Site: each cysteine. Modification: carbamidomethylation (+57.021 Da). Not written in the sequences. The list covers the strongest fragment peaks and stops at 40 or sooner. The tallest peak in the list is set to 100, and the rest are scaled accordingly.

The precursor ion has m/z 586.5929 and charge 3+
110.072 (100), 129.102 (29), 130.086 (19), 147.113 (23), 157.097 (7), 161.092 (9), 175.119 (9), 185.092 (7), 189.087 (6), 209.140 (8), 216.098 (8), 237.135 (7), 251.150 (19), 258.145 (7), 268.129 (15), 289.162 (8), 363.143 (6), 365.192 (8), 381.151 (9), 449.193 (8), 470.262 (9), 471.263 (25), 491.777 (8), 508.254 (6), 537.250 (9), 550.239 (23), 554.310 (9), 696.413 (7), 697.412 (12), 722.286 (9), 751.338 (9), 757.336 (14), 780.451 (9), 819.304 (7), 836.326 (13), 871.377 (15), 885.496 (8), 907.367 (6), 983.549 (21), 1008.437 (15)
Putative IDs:
#1 LHNVDNGTANGDTCGGR, very strong
Chemical formula: C67H108N26O28S
Calculated monoisotopic mass: 1756.7547 Da
Mass error: +1.2 ppm
Matched intensity: 38%
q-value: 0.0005
Observed mass: 1756.757 Da
Annotation:
110.072  imm. H
175.119  y1
251.150  b2
289.162  y3
365.192  b3
449.193  y4
550.239  y5
722.286  y7
819.304  y8-NH3
836.326  y8
907.367  y9

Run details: The study's record names Spodoptera frugiperda and Trichoplusia ni. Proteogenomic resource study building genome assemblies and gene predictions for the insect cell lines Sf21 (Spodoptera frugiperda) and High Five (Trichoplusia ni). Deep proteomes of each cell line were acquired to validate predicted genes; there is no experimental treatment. Experimental condition: strain: Sf21; material: cells; extract: tryptic peptides, high pH reversed-phase prefractionated; method: MaxQuant Andromeda peak list, HCD FTMS. Enzyme used for proteolysis: trypsin. Charge deconvolution was applied to those fragments whose charge was readable.